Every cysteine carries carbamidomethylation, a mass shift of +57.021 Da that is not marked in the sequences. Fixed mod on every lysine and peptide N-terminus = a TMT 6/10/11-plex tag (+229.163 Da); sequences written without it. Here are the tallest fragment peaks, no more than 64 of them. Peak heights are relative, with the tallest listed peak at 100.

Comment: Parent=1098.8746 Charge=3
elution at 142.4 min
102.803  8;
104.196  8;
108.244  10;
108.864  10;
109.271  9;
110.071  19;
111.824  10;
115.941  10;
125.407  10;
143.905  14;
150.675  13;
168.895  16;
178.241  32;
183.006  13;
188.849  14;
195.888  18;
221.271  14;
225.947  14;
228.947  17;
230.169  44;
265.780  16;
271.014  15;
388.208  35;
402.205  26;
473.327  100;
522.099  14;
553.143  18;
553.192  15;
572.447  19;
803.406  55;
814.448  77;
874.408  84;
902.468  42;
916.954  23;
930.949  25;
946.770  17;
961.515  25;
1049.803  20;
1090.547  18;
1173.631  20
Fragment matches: 473.327 is y2+ +PK | 814.448 is y5+ +PDE | 961.515 is y6+ +F | 1090.547 is y7+ +E | 803.406 is b4+ | 402.205 is b4++ | 902.468 is b5+ +V | 1173.631 is b8+ +LGT | 874.408 is b13++ | 930.949 is b14++ +I | 110.071 is imm H | 230.169 is whole tag
Hits:
1. LCYHVLGTDQSEDILCAEFPDEPK (90%)
Error: +0.9 ppm
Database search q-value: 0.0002
Order taken from the database: L1-H4, L6-T8, D9-D13, L15-A17, P20-E22, P23-K24

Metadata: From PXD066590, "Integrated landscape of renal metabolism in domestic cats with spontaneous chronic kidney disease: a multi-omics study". The analysed material came from Felis catus. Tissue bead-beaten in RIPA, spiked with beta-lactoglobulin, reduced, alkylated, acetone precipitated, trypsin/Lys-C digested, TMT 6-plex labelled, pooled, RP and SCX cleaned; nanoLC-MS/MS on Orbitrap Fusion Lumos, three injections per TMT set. Sample details: material: kidney cortex. The sample was digested using trypsin. Run on Orbitrap Fusion Lumos.